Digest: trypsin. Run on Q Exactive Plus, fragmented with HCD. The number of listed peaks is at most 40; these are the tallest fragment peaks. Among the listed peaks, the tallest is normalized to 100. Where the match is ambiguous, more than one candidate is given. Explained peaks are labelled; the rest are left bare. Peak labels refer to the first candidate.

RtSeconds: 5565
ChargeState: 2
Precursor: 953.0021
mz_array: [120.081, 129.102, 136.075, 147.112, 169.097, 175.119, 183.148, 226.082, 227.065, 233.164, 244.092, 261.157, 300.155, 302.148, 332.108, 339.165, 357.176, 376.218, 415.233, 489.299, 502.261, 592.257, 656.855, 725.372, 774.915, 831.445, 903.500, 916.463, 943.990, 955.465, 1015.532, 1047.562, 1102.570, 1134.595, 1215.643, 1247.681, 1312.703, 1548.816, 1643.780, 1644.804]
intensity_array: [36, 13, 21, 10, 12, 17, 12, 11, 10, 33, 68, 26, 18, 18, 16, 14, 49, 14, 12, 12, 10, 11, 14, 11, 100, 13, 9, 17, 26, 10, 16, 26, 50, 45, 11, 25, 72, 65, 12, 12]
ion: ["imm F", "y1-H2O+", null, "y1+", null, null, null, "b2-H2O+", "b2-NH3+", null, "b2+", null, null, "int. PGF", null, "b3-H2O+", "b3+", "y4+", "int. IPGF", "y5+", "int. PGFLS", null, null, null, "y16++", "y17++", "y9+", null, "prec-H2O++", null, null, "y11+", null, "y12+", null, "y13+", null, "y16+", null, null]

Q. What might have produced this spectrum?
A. QDIPGFLSGSAETILTAGK
Confidence in the match: confident
Probable co-eluting peptide: FLSDEPISVDELEAAIR, charge 2, m/z 952.49; its peaks: y1+ 175.119 | b2+ 261.157 | b5+ 592.257 | y9+ 1015.532 | y10+ 1102.570 | y12+ 1312.703